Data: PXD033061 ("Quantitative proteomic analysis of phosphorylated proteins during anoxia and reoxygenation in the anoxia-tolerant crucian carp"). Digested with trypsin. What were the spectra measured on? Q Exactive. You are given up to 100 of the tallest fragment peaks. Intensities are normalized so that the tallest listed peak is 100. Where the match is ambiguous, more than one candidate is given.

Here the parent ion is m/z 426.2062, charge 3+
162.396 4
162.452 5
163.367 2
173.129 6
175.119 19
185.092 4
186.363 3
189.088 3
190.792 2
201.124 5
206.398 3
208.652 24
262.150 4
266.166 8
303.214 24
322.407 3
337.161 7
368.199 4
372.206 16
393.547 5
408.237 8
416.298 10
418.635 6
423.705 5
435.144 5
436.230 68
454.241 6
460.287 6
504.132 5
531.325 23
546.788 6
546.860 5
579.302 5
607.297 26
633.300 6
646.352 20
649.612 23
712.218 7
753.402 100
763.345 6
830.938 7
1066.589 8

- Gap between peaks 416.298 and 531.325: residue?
  The distance between the peaks is 115.027, which fits the residue mass of aspartate (D), 115.027.

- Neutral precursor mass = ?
  Taking the proton mass 1.00728 off the m/z and then multiplying by 3 gives 1275.597 Da.

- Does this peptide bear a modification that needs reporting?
  Affirmative: cyclisation to pyroglutamate on the N-terminus and phosphorylation on S3.

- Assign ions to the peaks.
  y1 at 175.119, y3 2+ at 208.652, y4 2+ at 266.166, y2 at 303.214, b3-H3PO4 at 337.161, y6 2+ at 372.206, precursor-H3PO4 3+ at 393.547, y3 at 416.298, b4-H3PO4 at 436.230, y4 at 531.325, y5 at 646.352

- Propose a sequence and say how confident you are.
  [Gln->pyro-Glu]-QRS[Phospho]VPDDLKR
Confidence in the match: confident

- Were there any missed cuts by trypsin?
  No cut occurred after R2 and K9, so the count is 2.